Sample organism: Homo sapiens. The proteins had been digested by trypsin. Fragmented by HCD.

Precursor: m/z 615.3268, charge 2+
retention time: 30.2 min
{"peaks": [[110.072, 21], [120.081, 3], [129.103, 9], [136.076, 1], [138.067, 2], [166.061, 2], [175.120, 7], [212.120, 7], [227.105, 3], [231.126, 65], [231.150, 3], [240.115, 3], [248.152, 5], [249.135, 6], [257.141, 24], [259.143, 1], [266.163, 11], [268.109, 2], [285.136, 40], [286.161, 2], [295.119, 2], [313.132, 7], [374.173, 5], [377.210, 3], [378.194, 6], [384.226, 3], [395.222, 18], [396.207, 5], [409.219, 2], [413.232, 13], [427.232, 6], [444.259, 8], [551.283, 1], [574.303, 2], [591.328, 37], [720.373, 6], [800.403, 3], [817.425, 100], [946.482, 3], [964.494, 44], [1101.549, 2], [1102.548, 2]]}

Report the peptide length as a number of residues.
A total of 10 residues.

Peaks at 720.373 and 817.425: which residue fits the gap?
The gap amounts to 97.052; the matching residue is proline (P) at residue mass 97.053.

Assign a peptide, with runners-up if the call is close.
1. KHFPEFPATR | 99%

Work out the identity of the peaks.
- 110.072: H immonium
- 120.081: F immonium
- 175.120: y1
- 227.105: int(PE)
- 248.152: b2-H2O
- 249.135: b2-NH3
- 257.141: int(HF-CO)
- 259.143: y2-NH3
- 266.163: b2
- 285.136: int(HF)
- 374.173: int(FPE)
- 395.222: b3-H2O
- 396.207: b3-NH3
- 409.219: y7++
- 413.232: b3
- 427.232: y4-NH3
- 444.259: y4
- 551.283: y9++
- 574.303: y5-NH3
- 591.328: y5
- 720.373: y6
- 800.403: y7-NH3
- 817.425: y7
- 946.482: y8-H2O
- 964.494: y8
- 1101.549: y9
- 1102.548: y9 13C

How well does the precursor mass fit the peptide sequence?
The mass error is +3.1 ppm, as the calculated m/z is 615.3249.

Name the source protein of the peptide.
Coiled-coil domain-containing protein 50 (CCDC50, Q8IVM0), residues 129 to 138.

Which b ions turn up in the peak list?
b2 and b3.

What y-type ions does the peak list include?
y1, y4, y5, y6, y7, y8 and y9.